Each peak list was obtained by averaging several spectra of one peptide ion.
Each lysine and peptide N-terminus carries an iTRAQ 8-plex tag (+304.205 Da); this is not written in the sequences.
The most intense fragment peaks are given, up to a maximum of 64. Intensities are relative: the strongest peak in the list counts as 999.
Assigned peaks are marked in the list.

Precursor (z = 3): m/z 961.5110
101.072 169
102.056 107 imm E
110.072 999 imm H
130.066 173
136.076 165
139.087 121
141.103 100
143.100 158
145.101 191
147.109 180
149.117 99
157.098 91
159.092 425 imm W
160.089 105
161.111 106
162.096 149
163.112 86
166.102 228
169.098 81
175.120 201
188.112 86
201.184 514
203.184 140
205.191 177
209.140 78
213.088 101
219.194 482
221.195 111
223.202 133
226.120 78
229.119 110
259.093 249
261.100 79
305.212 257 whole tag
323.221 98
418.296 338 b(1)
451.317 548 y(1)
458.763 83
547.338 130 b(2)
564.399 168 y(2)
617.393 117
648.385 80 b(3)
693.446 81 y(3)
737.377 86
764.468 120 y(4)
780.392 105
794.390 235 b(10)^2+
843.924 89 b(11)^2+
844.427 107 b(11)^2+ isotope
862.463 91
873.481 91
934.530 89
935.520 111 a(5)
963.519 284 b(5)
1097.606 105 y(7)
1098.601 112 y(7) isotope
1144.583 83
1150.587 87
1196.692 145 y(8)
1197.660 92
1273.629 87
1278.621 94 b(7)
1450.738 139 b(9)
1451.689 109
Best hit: LETWEWETAHVVFDAAELK (prob. 99%)
Calculated mass: 2881.5112 Da
Intensity explained: 44%
Residues the ladder does not order: W4-E5, W6-E7, T8-A9, F13-A15

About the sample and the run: Derived from Escherichia coli. The fragments were produced by HCD.